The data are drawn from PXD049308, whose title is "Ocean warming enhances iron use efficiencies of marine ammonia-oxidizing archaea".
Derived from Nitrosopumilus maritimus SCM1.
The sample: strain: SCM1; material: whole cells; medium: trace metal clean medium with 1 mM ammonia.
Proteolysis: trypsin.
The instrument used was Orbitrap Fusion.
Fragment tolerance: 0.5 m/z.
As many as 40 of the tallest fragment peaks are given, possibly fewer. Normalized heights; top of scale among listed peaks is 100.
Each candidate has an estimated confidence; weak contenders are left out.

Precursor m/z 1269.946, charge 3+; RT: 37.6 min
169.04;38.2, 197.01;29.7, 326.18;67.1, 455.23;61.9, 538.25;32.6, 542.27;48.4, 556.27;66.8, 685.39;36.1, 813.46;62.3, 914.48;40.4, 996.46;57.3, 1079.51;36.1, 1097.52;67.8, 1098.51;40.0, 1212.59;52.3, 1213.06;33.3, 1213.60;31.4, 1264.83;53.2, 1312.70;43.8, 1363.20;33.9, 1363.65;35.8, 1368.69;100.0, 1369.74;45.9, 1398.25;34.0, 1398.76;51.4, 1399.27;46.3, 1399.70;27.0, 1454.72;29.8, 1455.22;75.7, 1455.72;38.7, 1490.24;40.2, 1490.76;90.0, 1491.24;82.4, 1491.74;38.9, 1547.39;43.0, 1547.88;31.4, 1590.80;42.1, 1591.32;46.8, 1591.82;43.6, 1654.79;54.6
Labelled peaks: 1398.25 y25++, 1454.72 y26++, 1490.24 y27++, 1654.79 y30++
Likeliest peptide: VGAGTDQSIALATSIASSRPDTYYSPNQYANEANFK, probability 60%
Measured neutral mass: 3806.816 Da